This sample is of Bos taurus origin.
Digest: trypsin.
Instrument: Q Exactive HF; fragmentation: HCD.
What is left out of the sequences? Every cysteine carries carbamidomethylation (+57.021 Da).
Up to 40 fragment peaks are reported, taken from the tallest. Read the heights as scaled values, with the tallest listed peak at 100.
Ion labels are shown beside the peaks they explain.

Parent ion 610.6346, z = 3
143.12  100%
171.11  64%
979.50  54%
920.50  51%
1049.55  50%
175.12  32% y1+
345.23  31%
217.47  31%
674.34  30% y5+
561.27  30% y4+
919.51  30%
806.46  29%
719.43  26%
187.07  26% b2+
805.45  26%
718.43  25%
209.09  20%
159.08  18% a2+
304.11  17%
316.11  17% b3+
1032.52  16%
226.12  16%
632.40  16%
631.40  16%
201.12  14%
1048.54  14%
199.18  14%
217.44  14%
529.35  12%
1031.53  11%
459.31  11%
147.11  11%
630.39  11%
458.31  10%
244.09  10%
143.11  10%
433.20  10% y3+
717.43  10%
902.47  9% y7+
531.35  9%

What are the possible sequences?
DAELQQKDEVLQEER (secure)

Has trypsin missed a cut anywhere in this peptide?
n = 1; after K7.

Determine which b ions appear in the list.
b2 and b3.

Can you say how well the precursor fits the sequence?
Theory gives m/z 610.6340; the error is then +0.9 ppm.